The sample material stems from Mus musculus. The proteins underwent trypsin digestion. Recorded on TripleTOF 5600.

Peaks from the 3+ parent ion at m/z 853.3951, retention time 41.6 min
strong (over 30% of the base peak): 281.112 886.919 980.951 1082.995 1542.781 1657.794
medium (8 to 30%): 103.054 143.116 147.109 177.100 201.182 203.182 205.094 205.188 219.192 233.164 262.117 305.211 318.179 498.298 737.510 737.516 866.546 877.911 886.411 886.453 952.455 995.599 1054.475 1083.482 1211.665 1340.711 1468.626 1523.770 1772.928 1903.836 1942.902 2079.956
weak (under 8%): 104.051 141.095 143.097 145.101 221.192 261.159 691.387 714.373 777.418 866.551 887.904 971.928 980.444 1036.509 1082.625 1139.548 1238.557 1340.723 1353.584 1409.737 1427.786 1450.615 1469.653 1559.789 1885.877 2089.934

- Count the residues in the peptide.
  The peptide has 17 residues.

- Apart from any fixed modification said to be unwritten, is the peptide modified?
  Yes, it has an iTRAQ 8-plex tag on the N-terminus and an iTRAQ 8-plex tag on K1.

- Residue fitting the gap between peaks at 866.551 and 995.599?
  Measured gap 129.048 versus residue mass 129.043: a match to glutamate (E).

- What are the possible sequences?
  {"[iTRAQ8plex]-K[iTRAQ8plex]EESEESDDDMGFGLFD": "99%"}

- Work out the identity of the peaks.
  b10^2 886.919, b12^2 980.951, y2 281.112, b9 1657.794, b14^2 1082.995, b8 1542.781, b6 1340.711, b5 1211.665, b11 1903.836, b10-H2O^2 877.911, b11^2 952.455, b1 737.510, tag ion 305.211, int. LF-CO 233.164, b3^2 498.298, b3 995.599, b13^2 1054.475, b12-H2O 1942.902, int. GFG 262.117, int. FGL 318.179, b2 866.551, b4 1082.625, b7^2 714.373, imm(M) 104.051, b7-H2O 1409.737, b15^2 1139.548, b12-H2O^2 971.928, int. LF 261.159, b13-H2O 2089.934, b11-H2O 1885.877